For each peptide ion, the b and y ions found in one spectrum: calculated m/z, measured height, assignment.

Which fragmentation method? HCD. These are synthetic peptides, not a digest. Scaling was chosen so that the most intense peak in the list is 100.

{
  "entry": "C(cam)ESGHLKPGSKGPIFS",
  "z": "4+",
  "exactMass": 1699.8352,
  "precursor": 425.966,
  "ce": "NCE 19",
  "moz": [106.05, 253.12, 286.10, 290.08, 342.64, 377.11, 394.53, 406.69, 445.24, 445.89, 455.22, 471.26, 483.58, 514.28, 532.60, 565.83, 571.19, 591.29, 619.80, 668.33, 684.28, 724.87, 812.37],
  "RelativeIntensity": [19, 25, 3, 6, 1, 1, 2, 13, 1, 4, 1, 3, 100, 3, 79, 1, 2, 4, 2, 1, 2, 6, 2],
  "ann": ["y1", "y2", "b5++", "b2", "b6++", "b3", "b11+++", "b7++", "y9++", "b13+++", "b8++", "y14+++", "b14+++", "y15+++", "b15+++", "y11++", "b5", "b11++", "b12++", "b13++", "b6", "b14++", "b7"]
}

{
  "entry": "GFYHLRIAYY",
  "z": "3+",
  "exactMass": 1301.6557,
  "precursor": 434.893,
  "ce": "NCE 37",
  "moz": [182.08, 205.10, 387.71, 444.25, 479.77, 618.30, 774.40, 798.45, 887.49, 958.53],
  "RelativeIntensity": [83, 12, 100, 18, 8, 11, 29, 9, 8, 12],
  "ann": ["y1", "b2", "b6++", "b7++", "b8++", "b5", "b6", "y6", "b7", "b8"]
}

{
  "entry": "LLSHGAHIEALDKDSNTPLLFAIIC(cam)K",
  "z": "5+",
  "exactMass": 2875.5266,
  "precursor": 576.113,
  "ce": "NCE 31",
  "moz": [147.11, 227.18, 267.16, 307.14, 376.21, 420.23, 479.76, 508.29, 515.28, 533.31, 567.96, 571.82, 601.64, 604.35, 629.33, 633.99, 671.68, 709.38, 716.38, 751.42, 901.96, 1007.02],
  "RelativeIntensity": [22, 41, 11, 94, 10, 100, 26, 10, 33, 74, 8, 16, 24, 96, 26, 39, 35, 20, 26, 65, 30, 23],
  "ann": ["y1", "b2", "y4++", "y2", "y6++", "y3", "b9++", "b5", "b10++", "y4", "b16+++", "b11++", "b17+++", "y5", "b12++", "b18+++", "b19+++", "b20+++", "b7", "y6", "b17++", "b19++"]
}